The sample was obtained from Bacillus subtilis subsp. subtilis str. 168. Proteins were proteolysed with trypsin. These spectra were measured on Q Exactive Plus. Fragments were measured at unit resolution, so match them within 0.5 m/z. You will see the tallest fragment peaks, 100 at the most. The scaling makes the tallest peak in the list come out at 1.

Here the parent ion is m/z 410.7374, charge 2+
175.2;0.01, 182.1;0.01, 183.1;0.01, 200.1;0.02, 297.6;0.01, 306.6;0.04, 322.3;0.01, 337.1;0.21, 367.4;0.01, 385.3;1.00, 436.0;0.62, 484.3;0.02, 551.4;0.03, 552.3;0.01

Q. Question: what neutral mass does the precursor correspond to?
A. 819.460 Da, i.e. (m/z − 1.00728) × 2.

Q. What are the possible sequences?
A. {"(pyro)-QPQVPIR": "99%"}

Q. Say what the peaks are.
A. 385.3: y3, 484.3: y4, 306.6: y5^2, 337.1: b3

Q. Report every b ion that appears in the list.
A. b3.

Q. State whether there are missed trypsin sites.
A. None.

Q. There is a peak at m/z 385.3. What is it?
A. m/z 385.3 is labelled y3, which refers to the last 3 residues (PIR), charge 1+.